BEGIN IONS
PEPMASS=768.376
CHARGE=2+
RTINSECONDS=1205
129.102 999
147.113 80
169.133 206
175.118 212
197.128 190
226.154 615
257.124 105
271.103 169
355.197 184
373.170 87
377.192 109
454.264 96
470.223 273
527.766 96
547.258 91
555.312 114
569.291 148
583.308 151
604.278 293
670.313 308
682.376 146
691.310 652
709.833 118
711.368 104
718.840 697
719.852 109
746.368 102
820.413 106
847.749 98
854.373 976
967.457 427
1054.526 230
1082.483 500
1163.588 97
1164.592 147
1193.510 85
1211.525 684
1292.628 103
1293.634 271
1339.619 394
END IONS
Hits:
1. VPKEDIYSGGGGGGSR (confidence 0.99)
PTMs: none
Explained intensity: 72%
Backbone bonds with an ion: 10 of 15
Protein match: Heterogeneous nuclear ribonucleoprotein A0 (HNRNPA0, Q13151)
Taxon: Homo sapiens
Observed mass: 1534.737 Da
Order taken from the database: G10-S15
Labelled peaks: a2 169.133, y1 175.118, b2 197.128, int. PK 226.154, int. PKE 355.197, int. KED 373.170, b4 454.264, int. PKED 470.223, y7 547.258, b5 569.291, int. PKEDI 583.308, y8 604.278, y14++ 670.313, b6 682.376, y9 691.310, y15-H2O++ 709.833, y15++ 718.840, int. PKEDIY 746.368, y10 854.373, y11 967.457, y12 1082.483, y13-H2O 1193.510, y13 1211.525, y14 1339.619

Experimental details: The sample derives from Homo sapiens. Sample details: clinical group: histologically normal; time: fetal; material: heart; extract: basic reversed-phase peptide fractionation; method: basic reversed-phase fractionation, LTQ Orbitrap Elite; fraction: 05. Precursor fragmentation: HCD.